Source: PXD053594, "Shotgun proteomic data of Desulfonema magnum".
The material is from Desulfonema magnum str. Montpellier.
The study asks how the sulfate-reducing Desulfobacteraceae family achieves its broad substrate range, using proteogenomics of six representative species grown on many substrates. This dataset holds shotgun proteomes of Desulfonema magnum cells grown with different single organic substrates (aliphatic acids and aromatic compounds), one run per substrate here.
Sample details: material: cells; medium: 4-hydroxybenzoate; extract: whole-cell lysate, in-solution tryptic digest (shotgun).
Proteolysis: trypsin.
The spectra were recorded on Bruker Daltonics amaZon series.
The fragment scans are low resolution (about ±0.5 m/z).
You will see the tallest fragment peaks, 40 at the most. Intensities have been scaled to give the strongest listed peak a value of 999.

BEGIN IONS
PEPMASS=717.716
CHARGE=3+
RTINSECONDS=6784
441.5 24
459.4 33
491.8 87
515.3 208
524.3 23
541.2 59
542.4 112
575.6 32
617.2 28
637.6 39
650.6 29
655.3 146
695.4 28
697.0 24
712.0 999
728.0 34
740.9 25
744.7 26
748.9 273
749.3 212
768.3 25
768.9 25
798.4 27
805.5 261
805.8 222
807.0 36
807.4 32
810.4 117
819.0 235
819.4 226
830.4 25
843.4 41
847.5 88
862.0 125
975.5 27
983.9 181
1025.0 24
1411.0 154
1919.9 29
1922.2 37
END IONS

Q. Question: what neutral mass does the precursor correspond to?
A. The m/z less the proton mass (1.00728), all multiplied by 3, is 2150.126 Da.

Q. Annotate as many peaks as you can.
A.
m/z 515.3: y5
m/z 441.5: y8 2+
m/z 491.8: y9 2+
m/z 541.2: y10 2+
m/z 748.9: y14 2+
m/z 805.5: y15 2+
m/z 862.0: y16 2+
m/z 983.9: y18 2+
m/z 542.4: b5
m/z 655.3: b6
m/z 843.4: b8
m/z 768.3: b14 2+
m/z 819.0: b15 2+
m/z 847.5: b16 2+
m/z 1919.9: b18
m/z 524.3: b5-H2O
m/z 712.0: p-H2O 3+

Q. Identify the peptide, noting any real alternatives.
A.
#1 LADEIIGMNLVTHQTGPEGR | very strong

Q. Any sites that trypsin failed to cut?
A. There are none.

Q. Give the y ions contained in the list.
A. y5, y8, y9, y10, y14, y15, y16 and y18.